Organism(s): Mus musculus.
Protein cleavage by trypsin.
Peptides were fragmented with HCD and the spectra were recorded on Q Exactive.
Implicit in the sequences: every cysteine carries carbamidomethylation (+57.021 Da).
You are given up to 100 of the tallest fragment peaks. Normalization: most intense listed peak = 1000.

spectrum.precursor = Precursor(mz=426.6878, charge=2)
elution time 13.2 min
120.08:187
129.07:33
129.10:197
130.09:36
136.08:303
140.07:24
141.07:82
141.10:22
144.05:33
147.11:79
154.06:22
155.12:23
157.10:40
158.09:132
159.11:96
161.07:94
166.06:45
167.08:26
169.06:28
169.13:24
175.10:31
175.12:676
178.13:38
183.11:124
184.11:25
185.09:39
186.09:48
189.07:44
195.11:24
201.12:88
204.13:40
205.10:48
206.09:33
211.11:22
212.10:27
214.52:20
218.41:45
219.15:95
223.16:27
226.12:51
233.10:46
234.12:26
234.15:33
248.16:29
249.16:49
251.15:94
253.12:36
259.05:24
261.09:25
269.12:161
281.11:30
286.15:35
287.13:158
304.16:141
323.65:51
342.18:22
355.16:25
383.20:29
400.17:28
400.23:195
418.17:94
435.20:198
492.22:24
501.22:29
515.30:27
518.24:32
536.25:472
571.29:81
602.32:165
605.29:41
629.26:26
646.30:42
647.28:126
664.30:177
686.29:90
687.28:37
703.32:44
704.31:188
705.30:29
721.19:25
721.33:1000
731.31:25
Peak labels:
y1-NH3: 158.09
a2: 161.07
y1: 175.12
internal GQ: 186.09
b2: 189.07
internal TM-CO: 205.10
internal TM: 233.10
internal ME: 261.09
y2-H2O: 286.15
y2-NH3: 287.13
y2: 304.16
y5-H2O²⁺: 323.65
b4-H2O: 400.17
b4: 418.17
y3: 435.20
y4-H2O: 518.24
y4: 536.25
y5-H2O: 646.30
y5-NH3: 647.28
y5: 664.30
y6-H2O: 703.32
y6-NH3: 704.31
y6: 721.33
Top candidate: MGQTMER - confident
Elemental formula: C32H57N11O12S2
Bonds covered: 6 of 6
Protein match: Heterogeneous nuclear ribonucleoprotein M (Hnrnpm, Q9D0E1)
Residues: 471-477
Protein's organism: Mus musculus
Precursor neutral mass: 851.361 Da